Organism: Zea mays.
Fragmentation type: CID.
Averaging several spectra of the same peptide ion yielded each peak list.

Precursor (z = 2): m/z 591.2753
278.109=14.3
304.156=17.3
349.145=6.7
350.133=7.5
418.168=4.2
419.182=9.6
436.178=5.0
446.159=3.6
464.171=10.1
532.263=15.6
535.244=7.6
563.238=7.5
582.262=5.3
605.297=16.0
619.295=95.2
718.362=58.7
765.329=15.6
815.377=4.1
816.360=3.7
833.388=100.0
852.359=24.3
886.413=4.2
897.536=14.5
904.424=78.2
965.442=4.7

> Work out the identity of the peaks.
b3 (278.109), y2 (304.156), b4 (349.145), YAD internal (350.133), y3 (419.182), a5 (436.178), b5-H2O (446.159), b5 (464.171), y4 (532.263), a6 (535.244), b6 (563.238), precursor-H2O(2+) (582.262), y5 (619.295), y6 (718.362), y7-H2O (815.377), y7-NH3 (816.360), y7 (833.388), y8-H2O (886.413), y8 (904.424)

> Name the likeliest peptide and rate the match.
* GGYADVSLDER (high, 99%)

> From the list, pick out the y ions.
y2, y3, y4, y5, y6, y7 and y8.